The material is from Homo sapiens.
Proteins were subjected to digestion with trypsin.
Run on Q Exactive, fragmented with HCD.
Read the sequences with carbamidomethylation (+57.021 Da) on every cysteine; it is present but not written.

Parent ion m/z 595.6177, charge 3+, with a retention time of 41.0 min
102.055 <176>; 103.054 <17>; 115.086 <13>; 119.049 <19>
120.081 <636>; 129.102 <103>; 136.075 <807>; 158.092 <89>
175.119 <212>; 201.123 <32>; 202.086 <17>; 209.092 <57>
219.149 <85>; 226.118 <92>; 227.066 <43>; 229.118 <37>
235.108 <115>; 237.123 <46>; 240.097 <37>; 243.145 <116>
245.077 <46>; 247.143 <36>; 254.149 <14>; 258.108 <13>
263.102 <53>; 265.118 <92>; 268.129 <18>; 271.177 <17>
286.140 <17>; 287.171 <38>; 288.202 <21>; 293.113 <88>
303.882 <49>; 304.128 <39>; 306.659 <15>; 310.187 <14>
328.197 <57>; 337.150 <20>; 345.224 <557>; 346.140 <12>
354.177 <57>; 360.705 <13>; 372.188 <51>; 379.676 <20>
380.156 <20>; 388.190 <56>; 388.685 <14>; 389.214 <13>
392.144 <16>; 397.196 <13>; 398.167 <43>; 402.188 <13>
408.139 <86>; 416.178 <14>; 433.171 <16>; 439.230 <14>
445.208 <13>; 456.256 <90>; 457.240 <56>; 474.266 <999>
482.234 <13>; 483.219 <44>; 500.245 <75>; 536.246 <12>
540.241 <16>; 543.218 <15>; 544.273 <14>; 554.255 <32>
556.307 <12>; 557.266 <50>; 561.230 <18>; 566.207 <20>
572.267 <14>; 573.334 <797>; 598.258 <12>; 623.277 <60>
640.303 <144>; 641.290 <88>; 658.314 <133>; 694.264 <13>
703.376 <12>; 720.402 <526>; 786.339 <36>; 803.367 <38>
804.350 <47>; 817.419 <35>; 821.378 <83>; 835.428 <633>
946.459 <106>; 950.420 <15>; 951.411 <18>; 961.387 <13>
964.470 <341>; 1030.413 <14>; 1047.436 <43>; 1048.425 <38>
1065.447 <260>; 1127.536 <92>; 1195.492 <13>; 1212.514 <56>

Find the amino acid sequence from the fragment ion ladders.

The precursor, m/z 595.6177 with charge state 3+, has neutral mass 1783.831 Da.

y series from the C-terminal end, starting value H2O + H+ (19.018):
y1 175.119: +156.101 = R
y2 288.202: +113.083 = L/I
y3 345.224: +57.022 = G
y4 474.266: +129.042 = E
y5 573.334: +99.068 = V
y6 720.402: +147.068 = F
y7 835.428: +115.026 = D
y8 964.470: +129.042 = E
y9 1127.536: +163.066 = Y
Final y -> MH+: 657.30 = a stretch that the mass alone does not identify

Here is the b series, read from the N-terminus and starting from a proton (1.007):
b2 243.145: +242.138 = maybe E + L/I, or K + N; order not shown
b3 372.188: +129.043 = E
b4 500.245: +128.057 = Q
b5 557.266: +57.021 = G
b6 658.314: +101.048 = T
b7 821.378: +163.064 = Y
b8 950.420: +129.042 = E
b9 1065.447: +115.027 = D
b10 1212.514: +147.067 = F

Reading, N- to C-terminus: [242.138 Da]EQGTYEDFVEGLR (unresolved stretches are given as masses). Leu and Ile weigh the same, so both are written L.

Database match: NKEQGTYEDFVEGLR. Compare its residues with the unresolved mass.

242.138 Da is NK, whose residues add up to 242.138.
Total: 1783.838 Da calculated, 1783.831 Da from the precursor.

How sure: 99%
What each peak is:
imm(E): 102.055
imm(F): 120.081
imm(Y): 136.075
y1-NH3: 158.092
y1: 175.119
VE-CO internal: 201.123
FV-CO internal: 219.149
b2-NH3: 226.118
ED-H2O internal: 227.066
VE internal: 229.118
DF-CO internal: 235.108
TY-CO internal: 237.123
EQ-H2O internal: 240.097
b2: 243.145
ED internal: 245.077
FV internal: 247.143
EQ internal: 258.108
DF internal: 263.102
TY internal: 265.118
VEG-H2O internal: 268.129
y2-NH3: 271.177
VEG internal: 286.140
y5++: 287.171
y2: 288.202
YE internal: 293.113
y3-NH3: 328.197
y3: 345.224
b3-H2O: 354.177
y6++: 360.705
b3: 372.188
EDF internal: 392.144
b7-H2O++: 402.188
YED internal: 408.139
EQGT internal: 416.178
y4-H2O: 456.256
y4-NH3: 457.240
y4: 474.266
b4-H2O: 482.234
b4-NH3: 483.219
b4: 500.245
b5-NH3: 540.241
y5-NH3: 556.307
b5: 557.266
y5: 573.334
b6-H2O: 640.303
b6-NH3: 641.290
b6: 658.314
y6-NH3: 703.376
y6: 720.402
b7-H2O: 803.367
b7-NH3: 804.350
y7-H2O: 817.419
b7: 821.378
y7: 835.428
y8-H2O: 946.459
b8: 950.420
y8: 964.470
b9-H2O: 1047.436
b9-NH3: 1048.425
b9: 1065.447
y9: 1127.536
b10-NH3: 1195.492
b10: 1212.514